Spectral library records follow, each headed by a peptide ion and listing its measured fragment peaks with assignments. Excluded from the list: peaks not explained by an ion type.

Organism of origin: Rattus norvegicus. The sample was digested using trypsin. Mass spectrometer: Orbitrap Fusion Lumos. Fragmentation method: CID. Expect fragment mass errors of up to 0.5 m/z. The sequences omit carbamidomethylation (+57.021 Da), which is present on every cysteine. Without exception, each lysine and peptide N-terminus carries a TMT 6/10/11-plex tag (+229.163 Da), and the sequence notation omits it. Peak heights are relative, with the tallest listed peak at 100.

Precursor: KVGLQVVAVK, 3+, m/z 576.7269
"372.18","6" [b3++];
"376.24","20" [y1];
"428.82","11" [b4++];
"475.31","28" [y2];
"492.91","90" [b5++];
"528.33","13" [y3-H2O];
"542.38","100" [b6++];
"546.34","39" [y3];
"547.31","8" [y3 isotope];
"571.01","23" [precursor-H2O+++];
"587.38","3" [b1];
"592.02","52" [b7++];
"627.50","51" [b8++];
"645.36","36" [y4];
"646.39","9" [y4 isotope];
"676.99","11" [b9++];
"744.43","14" [y5];
"745.37","4" [y5 isotope];
"856.57","3" [b4];
"872.52","4" [y6]
P(correct): 99%

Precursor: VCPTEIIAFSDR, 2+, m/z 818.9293
"301.27","12" [a1];
"329.18","30" [b1];
"461.27","11" [a2];
"489.21","33" [b2];
"507.14","10" [y4-NH3];
"595.27","16" [y5];
"687.39","12" [b4];
"708.28","13" [y6];
"788.46","24" [a5];
"803.36","17" [y7-H2O];
"810.05","37" [precursor-H2O++];
"929.50","42" [b6];
"950.50","9" [y8];
"1042.58","42" [b7];
"1113.62","30" [b8];
"1148.64","84" [y10];
"1260.72","16" [b9];
"1308.67","100" [y11];
"1462.76","65" [b11]
P(correct): 99%